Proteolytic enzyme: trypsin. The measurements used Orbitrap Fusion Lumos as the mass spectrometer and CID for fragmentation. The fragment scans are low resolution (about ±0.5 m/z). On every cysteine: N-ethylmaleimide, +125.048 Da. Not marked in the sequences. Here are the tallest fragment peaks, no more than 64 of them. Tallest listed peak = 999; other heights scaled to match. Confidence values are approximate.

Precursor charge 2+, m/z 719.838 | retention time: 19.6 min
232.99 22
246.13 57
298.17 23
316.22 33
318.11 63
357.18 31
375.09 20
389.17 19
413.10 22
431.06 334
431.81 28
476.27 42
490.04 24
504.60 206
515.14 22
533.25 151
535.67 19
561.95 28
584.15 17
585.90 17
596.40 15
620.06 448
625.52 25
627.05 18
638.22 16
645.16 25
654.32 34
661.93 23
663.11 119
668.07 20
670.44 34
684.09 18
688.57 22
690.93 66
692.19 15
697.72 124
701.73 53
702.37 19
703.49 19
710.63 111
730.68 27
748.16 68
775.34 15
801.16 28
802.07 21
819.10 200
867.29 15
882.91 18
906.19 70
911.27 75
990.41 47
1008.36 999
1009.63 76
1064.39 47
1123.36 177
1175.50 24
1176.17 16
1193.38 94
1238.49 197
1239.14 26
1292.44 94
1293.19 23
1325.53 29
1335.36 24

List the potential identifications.
LSDDPYQSGTEVK - 99%

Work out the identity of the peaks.
1008.36 [y9] | 620.06 [y6] | 431.06 [b4] | 504.60 [y9²⁺] | 819.10 [b7] | 1238.49 [y11] | 1123.36 [y10] | 533.25 [y5] | 663.11 [y12²⁺ or a6] | 710.63 [prec-H2O²⁺] | 1292.44 [b12] | 1193.38 [b11] | 911.27 [y8] | 906.19 [b8] | 748.16 [y7] | 246.13 [y2] | 990.41 [y9-H2O] | 1064.39 [b10] | 476.27 [y4] | 357.18 [y3-H2O] | 1325.53 [y12] | 801.16 [b7-H2O] | 1175.50 [b11-H2O] | 298.17 [b3-H2O] | 515.14 [y5-H2O] | 413.10 [b4-H2O] | 375.09 [y3]

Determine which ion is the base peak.
m/z: 1008.36 | Ion: y9 | Description: the last 9 residues (PYQSGTEVK), charge 1+

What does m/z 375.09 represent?
At m/z 375.09 the ion is y3, which denotes the last 3 residues (EVK), charge 1+.